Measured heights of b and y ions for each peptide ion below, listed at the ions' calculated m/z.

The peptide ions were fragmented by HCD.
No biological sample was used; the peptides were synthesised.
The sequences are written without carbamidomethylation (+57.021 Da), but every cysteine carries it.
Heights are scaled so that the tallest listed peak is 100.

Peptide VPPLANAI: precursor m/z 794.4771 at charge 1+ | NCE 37
(197.128,48) = b2
(203.139,3) = y2
(294.181,26) = b3
(317.182,2) = y3
(388.219,2) = y4
(407.265,13) = b4
(478.302,10) = b5
(592.345,4) = b6
(598.356,18) = y6
(663.382,4) = b7
(695.409,100) = y7

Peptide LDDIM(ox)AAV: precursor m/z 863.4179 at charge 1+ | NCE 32
(189.123,2) = y2
(229.118,12) = b2
(260.160,1) = y3
(344.145,100) = b3
(407.196,16) = y4
(457.229,20) = b4
(520.280,1) = y5
(604.265,16) = b5
(675.302,14) = b6
(746.339,5) = b7

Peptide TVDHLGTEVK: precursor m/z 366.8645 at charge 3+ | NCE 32
(147.113,100) = y1
(201.123,14) = b2
(227.108,3) = b4 2+
(246.181,89) = y2
(375.224,6) = y3
(392.222,40) = y7 2+
(449.735,25) = y8 2+
(453.209,9) = b4
(476.271,8) = y4
(499.269,10) = y9 2+
(533.293,71) = y5
(566.293,3) = b5
(623.315,8) = b6
(646.377,57) = y6
(724.362,6) = b7
(783.436,7) = y7
(898.463,4) = y8

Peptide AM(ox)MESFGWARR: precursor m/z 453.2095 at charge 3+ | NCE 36
(175.119,65) = y1
(219.080,23) = b2
(294.672,6) = y4 2+
(323.183,16) = y5 2+
(331.220,3) = y2
(396.717,17) = y6 2+
(402.257,7) = y3
(440.233,89) = y7 2+
(504.754,69) = y8 2+
(570.274,100) = y9 2+
(588.336,4) = y4
(643.792,1) = y10 2+
(645.358,12) = y5
(792.426,4) = y6
(879.458,7) = y7
(1008.501,3) = y8

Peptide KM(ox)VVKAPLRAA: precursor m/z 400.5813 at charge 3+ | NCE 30
(264.169,68) = y5 2+
(276.138,3) = b2
(299.687,5) = y6 2+
(317.193,4) = y3
(337.207,9) = b6 2+
(363.735,3) = y7 2+
(375.206,6) = b3
(430.277,25) = y4
(442.275,2) = b8 2+
(462.803,2) = y9 2+
(474.274,12) = b4
(527.330,100) = y5
(536.321,4) = y10 2+
(598.367,26) = y6
(602.369,5) = b5
(726.462,5) = y7
(825.531,1) = y8

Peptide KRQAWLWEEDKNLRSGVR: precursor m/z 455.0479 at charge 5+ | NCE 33
(143.105,1) = b2 2+
(175.119,56) = y1
(207.135,2) = b3 2+
(242.653,1) = b4 2+
(274.187,2) = y2
(285.203,5) = b2
(287.675,3) = y5 2+
(310.526,8) = y8 3+
(331.209,5) = y3
(335.693,15) = b5 2+
(344.217,21) = y6 2+
(348.868,31) = y9 3+
(391.883,4) = y10 3+
(392.235,19) = b6 2+
(401.238,83) = y7 2+
(413.262,4) = b3
(418.241,14) = y4
(434.897,8) = y11 3+
(465.286,94) = y8 2+
(484.299,13) = b4
(485.275,12) = b7 2+
(490.921,4) = b11 3+
(496.923,38) = y12 3+
(522.799,58) = y9 2+
(534.618,22) = y13 3+
(549.796,13) = b8 2+
(587.320,89) = y10 2+
(614.317,2) = b9 2+
(651.842,100) = y11 2+
(670.378,15) = b5
(671.831,3) = b10 2+
(735.878,4) = b11 2+
(744.881,44) = y12 2+
(783.462,9) = b6
(801.423,4) = y13 2+
(969.542,2) = b7

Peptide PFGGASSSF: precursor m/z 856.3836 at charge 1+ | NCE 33
(166.086,11) = y1
(245.128,78) = b2
(253.118,30) = y2
(302.150,63) = b3
(340.150,12) = y3
(359.171,100) = b4
(427.182,12) = y4
(430.208,95) = b5
(517.241,51) = b6
(555.241,4) = y6
(604.273,16) = b7
(612.262,22) = y7
(691.305,9) = b8
(759.331,15) = y8

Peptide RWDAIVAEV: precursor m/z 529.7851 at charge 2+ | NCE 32
(118.086,24) = y1
(247.129,8) = y2
(265.130,1) = b4 2+
(318.166,4) = y3
(321.672,3) = b5 2+
(371.206,5) = b6 2+
(406.724,2) = b7 2+
(458.215,17) = b3
(529.252,25) = b4
(642.336,100) = b5
(741.404,99) = b6
(812.441,88) = b7
(941.484,50) = b8

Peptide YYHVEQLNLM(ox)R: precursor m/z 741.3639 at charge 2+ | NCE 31
(175.119,8) = y1
(322.154,3) = y2
(327.134,3) = b2
(435.238,3) = y3
(464.193,100) = b3
(549.281,11) = y4
(563.261,18) = b4
(578.301,88) = y9 2+
(659.832,12) = y10 2+
(662.365,10) = y5
(692.304,10) = b5
(790.424,16) = y6
(820.362,6) = b6
(919.467,57) = y7
(933.446,4) = b7
(1018.535,42) = y8
(1047.489,3) = b8
(1155.594,10) = y9
(1160.573,2) = b9

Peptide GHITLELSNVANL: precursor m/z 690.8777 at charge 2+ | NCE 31
(132.102,20) = y1
(195.088,44) = b2
(246.145,97) = y2
(308.172,37) = b3
(317.182,29) = y3
(382.719,31) = b7 2+
(409.219,22) = b4
(416.250,3) = y4
(426.235,12) = b8 2+
(483.256,25) = b9 2+
(522.303,26) = b5
(532.790,72) = b10 2+
(568.309,7) = b11 2+
(625.330,3) = b12 2+
(651.346,95) = b6
(764.430,76) = b7
(851.462,47) = b8
(965.505,100) = b9
(1064.573,66) = b10
(1135.611,55) = b11
(1249.654,5) = b12

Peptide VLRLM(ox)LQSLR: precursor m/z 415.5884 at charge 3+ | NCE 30
(175.119,20) = y1
(213.160,7) = b2
(241.676,1) = b4 2+
(288.203,7) = y2
(315.194,14) = b5 2+
(369.261,6) = b3
(375.235,54) = y3
(482.345,6) = b4
(503.294,37) = y4
(516.803,57) = y8 2+
(573.345,100) = y9 2+
(616.378,20) = y5
(629.380,26) = b5
(742.464,7) = b6
(763.413,1) = y6
(876.497,2) = y7